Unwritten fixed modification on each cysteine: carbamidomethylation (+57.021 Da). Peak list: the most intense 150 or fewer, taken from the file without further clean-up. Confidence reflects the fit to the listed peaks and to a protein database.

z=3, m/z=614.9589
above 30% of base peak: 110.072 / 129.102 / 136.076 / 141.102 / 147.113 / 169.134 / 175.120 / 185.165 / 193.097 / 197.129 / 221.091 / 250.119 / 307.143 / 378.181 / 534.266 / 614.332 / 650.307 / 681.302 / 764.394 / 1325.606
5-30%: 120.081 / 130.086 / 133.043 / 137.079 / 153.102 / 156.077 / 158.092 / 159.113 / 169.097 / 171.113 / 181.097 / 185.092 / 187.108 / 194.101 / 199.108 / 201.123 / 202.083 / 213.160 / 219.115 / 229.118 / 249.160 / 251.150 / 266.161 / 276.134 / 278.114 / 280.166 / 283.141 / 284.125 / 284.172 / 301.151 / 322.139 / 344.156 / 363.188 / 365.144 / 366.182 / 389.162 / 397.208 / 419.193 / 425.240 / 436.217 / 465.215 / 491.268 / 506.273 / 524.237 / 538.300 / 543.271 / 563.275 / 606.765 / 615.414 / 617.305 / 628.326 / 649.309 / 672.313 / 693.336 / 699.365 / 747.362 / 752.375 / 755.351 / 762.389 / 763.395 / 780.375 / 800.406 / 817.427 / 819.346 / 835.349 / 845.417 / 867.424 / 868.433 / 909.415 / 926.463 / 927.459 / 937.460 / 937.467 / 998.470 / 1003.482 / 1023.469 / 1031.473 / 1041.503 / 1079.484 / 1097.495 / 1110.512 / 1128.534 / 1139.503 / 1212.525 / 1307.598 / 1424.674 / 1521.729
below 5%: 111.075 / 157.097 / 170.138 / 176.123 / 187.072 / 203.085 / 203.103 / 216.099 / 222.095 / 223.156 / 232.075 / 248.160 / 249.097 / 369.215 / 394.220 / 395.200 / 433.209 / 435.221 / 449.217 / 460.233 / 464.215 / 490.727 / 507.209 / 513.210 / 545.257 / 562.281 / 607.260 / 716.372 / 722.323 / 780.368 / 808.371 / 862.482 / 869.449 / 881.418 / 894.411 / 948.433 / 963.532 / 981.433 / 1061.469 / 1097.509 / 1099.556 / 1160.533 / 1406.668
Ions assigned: 110.07: imm(H), 111.08: imm(H) iso1, 129.10: y1-H2O, 130.09: y1-NH3, 133.04: imm(C(cam)), 136.08: imm(Y), 137.08: imm(Y) iso1, 147.11: y1, 193.10: a2, 194.10: a2 iso1, 221.09: b2, 222.10: b2 iso1, 307.14: y2, 322.14: b3, 378.18: y3, 419.19: b4, 425.24: internal PVLD, 460.23: y8-H2O(2+), 491.27: y4, 606.77: y10(2+), 628.33: y5, 699.37: y6, 722.32: internal PVLDCH, 800.41: y7, 937.46: y8, 1079.48: y9-H2O, 1097.50: y9, 1212.53: y10, 1307.60: y11-H2O, 1325.61: y11, 1406.67: y12-H2O, 1424.67: y12, 1521.73: y13
Best candidate: GYTPVLDCHTAHIACK (confidence 99%)
Modifications: only the fixed ones; Calculated mass: 1841.8553 Da; Share of listed intensity explained: 32%

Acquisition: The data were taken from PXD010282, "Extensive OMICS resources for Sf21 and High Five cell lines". The study's record names Spodoptera frugiperda and Trichoplusia ni. The sample: strain: Sf21; material: cells; extract: tryptic peptides, high pH reversed-phase prefractionated; method: MaxQuant Andromeda peak list, HCD FTMS. Proteolysis: trypsin. Where isotope peaks gave a fragment's charge, it was converted to its singly charged m/z.